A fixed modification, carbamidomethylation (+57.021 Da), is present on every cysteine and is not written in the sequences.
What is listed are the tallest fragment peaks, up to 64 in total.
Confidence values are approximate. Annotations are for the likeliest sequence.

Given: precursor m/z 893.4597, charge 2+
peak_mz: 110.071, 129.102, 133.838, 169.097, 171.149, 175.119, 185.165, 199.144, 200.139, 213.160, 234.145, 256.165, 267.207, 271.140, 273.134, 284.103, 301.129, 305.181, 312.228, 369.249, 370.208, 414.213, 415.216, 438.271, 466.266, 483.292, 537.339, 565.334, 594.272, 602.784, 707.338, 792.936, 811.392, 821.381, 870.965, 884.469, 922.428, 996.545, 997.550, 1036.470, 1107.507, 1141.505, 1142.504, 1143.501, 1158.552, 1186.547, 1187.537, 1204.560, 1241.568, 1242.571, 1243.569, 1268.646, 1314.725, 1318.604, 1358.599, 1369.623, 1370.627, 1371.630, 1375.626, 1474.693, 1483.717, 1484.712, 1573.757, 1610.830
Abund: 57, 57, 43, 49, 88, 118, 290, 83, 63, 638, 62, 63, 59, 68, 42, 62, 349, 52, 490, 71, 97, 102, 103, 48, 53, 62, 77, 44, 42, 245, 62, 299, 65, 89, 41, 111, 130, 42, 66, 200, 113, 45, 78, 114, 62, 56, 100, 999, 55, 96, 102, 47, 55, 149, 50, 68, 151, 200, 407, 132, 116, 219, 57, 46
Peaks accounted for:
ion	m/z
y2	234.15
y3	305.18
y6	707.34
y7	821.38
y8	922.43
y9	1036.47
y10	1107.51
y11	1204.56
y11++	602.78
y12	1318.60
y13	1375.63
y14	1474.69
y15	1573.76
b2	213.16
b3	312.23
y1-H2O	129.10
y11-H2O	1186.55
y11-NH3	1187.54
y11-NH3++	594.27
y13-NH3	1358.60
b6-NH3	565.33
a2	185.17
int PA	169.10
int VV-CO	171.15
int VV	199.14
int VVG	256.17
int VGN	271.14
int IVVG	369.25
int VVGN	370.21
Likeliest peptide: VIVVGNPANTNCLT[+27.9949]ASK
Posterior probability: 85%
Other contenders: other (15%)
Monoisotopic mass: 1784.9091 Da; Backbone bonds with an ion: 12 of 16; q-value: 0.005; Neutral mass: 1784.905 Da; Residues the ladder does not order: V1-I2, C12-T14, S16-K17

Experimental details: Taxonomy: Homo sapiens. Sample details: material: right atrium biopsy; clinical group: mitral valve regurgitation; fraction: 4. Proteins were subjected to digestion with trypsin. Instrument = Q Exactive; fragmentation = HCD.